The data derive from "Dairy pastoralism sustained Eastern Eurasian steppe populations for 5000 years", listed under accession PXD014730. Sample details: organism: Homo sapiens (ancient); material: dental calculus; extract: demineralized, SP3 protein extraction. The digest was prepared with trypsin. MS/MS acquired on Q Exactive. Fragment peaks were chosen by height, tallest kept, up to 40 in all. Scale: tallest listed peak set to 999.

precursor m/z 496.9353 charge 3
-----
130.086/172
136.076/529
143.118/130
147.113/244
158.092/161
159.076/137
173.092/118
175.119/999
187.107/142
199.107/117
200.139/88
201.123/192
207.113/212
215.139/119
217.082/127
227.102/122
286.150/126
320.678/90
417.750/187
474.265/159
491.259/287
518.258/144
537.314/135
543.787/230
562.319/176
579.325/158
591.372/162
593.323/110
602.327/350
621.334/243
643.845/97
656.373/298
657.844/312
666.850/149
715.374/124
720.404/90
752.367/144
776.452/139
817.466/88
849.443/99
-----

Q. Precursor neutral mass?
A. The value is 1487.784 Da, the product of (m/z − 1.00728) and 3.

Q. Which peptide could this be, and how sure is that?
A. REPTRQ[Deamidated]VFAVQ[Deamidated]R
Assignment confidence: firm

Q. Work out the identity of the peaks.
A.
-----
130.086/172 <none>
136.076/529 <none>
143.118/130 <none>
147.113/244 <none>
158.092/161 <y1-NH3>
159.076/137 <none>
173.092/118 <none>
175.119/999 <y1>
187.107/142 <none>
199.107/117 <internal-PT>
200.139/88 <none>
201.123/192 <none>
207.113/212 <none>
215.139/119 <none>
217.082/127 <none>
227.102/122 <internal-EP>
286.150/126 <b2>
320.678/90 <b5 2+>
417.750/187 <none>
474.265/159 <y4>
491.259/287 <p-NH3 3+>
518.258/144 <none>
537.314/135 <none>
543.787/230 <b9 2+>
562.319/176 <none>
579.325/158 <none>
591.372/162 <none>
593.323/110 <b10 2+>
602.327/350 <y10 2+>
621.334/243 <y5>
643.845/97 <none>
656.373/298 <none>
657.844/312 <b11 2+>
666.850/149 <y11 2+>
715.374/124 <none>
720.404/90 <y6>
752.367/144 <b6-NH3>
776.452/139 <none>
817.466/88 <none>
849.443/99 <y7>
-----

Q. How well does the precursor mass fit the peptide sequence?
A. Against the calculated m/z of 496.9354, the error is -0.3 ppm.

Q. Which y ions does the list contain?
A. y1, y4, y5, y6, y7, y10 and y11.

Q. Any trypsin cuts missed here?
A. Missed after R1 and R5; count 2.

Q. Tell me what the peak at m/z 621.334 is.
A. mz=621.334; ion=y5; description=the last 5 residues (FAVQR), charge 1+